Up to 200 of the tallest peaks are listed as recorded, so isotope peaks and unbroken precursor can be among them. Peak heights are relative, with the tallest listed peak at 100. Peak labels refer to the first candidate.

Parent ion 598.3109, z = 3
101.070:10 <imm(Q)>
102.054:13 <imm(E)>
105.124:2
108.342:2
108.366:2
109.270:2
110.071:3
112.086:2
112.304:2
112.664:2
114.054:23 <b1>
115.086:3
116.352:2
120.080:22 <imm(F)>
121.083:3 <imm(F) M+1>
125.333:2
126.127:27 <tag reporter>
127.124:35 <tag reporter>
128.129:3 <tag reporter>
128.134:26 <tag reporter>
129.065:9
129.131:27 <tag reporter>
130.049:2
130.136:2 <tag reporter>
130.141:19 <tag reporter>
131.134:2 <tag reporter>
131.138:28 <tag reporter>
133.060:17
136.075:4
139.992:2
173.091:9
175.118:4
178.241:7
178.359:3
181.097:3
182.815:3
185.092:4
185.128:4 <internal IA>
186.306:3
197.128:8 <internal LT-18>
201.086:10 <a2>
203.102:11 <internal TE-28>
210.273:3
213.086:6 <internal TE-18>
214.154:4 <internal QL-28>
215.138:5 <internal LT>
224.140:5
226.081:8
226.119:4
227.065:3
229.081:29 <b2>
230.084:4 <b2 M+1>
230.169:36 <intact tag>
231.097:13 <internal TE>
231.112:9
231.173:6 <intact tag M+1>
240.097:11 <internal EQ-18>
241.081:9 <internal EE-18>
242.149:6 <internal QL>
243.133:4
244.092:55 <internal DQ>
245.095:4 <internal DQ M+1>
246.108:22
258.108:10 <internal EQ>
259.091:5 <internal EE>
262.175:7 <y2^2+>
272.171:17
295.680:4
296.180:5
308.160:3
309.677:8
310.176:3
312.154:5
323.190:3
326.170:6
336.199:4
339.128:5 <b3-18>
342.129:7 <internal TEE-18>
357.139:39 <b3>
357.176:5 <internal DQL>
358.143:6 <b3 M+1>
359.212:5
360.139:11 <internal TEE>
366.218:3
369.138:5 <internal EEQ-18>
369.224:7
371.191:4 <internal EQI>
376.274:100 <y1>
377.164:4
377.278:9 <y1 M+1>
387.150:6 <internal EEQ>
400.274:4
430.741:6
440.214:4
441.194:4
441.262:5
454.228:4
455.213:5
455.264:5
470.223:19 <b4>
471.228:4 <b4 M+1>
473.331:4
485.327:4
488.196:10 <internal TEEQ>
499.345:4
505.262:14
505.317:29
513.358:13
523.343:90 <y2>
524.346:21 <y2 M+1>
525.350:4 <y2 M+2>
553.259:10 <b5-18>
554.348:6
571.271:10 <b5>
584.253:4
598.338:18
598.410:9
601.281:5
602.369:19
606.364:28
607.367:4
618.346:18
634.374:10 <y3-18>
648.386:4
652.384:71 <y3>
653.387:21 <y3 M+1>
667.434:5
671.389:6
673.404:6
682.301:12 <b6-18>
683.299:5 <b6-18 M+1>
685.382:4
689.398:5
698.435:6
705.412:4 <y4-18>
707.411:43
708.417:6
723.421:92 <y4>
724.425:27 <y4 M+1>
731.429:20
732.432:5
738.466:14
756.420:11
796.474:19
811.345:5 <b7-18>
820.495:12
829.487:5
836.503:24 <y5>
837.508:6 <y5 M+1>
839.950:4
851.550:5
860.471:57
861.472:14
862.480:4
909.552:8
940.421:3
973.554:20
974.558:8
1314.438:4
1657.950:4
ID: [+42.0106]-ADQLTEEQIAEFK[+229.1629]
P(correct): 99%
Modified residues: acetylation on the N-terminus and a TMT 6/10/11-plex tag on K13; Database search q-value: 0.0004; Observed mass: 1791.911 Da
Likely co-fragmented peptide: [+229.1629]-GLLPQLLGVAPEK[+229.1629] (3+), giving b2 400.274, y2 505.317, b3 513.358, y3 602.369, y4 673.404, b5 738.466, b6 851.550

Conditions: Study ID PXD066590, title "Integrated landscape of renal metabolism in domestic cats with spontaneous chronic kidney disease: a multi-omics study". The sample is from Felis catus. Sample details: material: kidney cortex. Digestion enzyme: trypsin. The peptides were measured on Orbitrap Fusion Lumos.